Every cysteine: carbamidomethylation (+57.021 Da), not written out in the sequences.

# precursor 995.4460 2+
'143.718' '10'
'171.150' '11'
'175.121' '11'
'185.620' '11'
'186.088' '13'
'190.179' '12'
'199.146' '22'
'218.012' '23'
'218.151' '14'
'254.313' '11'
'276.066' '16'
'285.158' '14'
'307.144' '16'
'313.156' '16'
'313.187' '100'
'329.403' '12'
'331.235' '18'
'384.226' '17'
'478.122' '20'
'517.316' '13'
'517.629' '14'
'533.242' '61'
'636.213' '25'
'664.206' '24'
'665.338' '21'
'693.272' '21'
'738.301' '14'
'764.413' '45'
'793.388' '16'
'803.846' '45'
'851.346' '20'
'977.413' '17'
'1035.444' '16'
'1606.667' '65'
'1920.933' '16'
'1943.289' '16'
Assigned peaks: a2 = 171.150, NA internal = 186.088, b2 = 199.146, VNA internal = 285.158, y2 = 307.144, b3 = 313.187, b4 = 384.226, y4 = 533.242, y5 = 693.272, y14++ = 803.846, y7 = 851.346, y9 = 1035.444, y14 = 1606.667
Peptide call: VVNAPEGCQLASACPECK, 0.90
Error: +1.0 ppm
Matched intensity: 52%
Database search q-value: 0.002
Observed mass: 1988.877 Da
Order taken from the database: P5-Q9, L10-A11, S12-A13, P15-E16, C17-K18

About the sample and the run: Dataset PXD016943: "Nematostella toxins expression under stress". This sample is of Nematostella vectensis origin. Cleavage enzyme: trypsin. Fragmentation: HCD; instrument: Q Exactive.